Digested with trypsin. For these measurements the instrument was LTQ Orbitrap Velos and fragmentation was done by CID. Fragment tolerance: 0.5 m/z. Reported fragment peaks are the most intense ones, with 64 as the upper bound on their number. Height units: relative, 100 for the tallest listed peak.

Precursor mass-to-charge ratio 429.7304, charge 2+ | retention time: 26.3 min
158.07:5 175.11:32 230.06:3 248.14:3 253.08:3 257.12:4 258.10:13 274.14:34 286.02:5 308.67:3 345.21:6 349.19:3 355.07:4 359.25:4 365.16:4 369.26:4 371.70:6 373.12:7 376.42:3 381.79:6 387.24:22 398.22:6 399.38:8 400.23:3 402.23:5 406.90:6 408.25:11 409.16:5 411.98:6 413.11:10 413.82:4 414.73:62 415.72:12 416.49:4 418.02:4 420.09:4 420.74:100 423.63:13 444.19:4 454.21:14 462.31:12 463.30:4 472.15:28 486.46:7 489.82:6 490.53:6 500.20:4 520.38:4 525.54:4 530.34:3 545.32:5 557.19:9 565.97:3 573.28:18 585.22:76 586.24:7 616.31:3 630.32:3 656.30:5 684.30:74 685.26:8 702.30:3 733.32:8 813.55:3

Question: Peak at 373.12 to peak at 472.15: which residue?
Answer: Taking the difference yields 99.03, in agreement with valine (V), residue mass 99.07.

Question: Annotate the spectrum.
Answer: p-H2O 2+ = 420.74; b_5 = 585.22; b_6 = 684.30; y_2 = 274.14; y_1 = 175.11; b_4 = 472.15; y_3 = 387.24; y_5 = 573.28; b_4-H2O = 454.21; a_2 = 258.10; b_6 iso1 = 685.26; b_5 iso1 = 586.24; b_3 = 373.12; b_2 = 286.02; a_6 = 656.30; y_1-NH3 = 158.07; a_4 = 444.19; y_3-H2O = 369.26; b_3-H2O = 355.07; y_2-NH3 = 257.12; y_6 = 630.32

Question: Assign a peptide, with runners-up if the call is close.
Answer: C[+125.0477]GSVLVR
Reliability: 0.99

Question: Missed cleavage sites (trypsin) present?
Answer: The peptide contains none.

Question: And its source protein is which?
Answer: Small ribosomal subunit protein uS5 (Rps2, P25444), residues 188 to 194 (shared; other genes: 1).

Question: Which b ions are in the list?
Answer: b2, b3, b4, b5 and b6.

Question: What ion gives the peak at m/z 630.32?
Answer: The ion y_6 gives the peak at m/z 630.32; it corresponds to the last 6 residues (GSVLVR), charge 1+.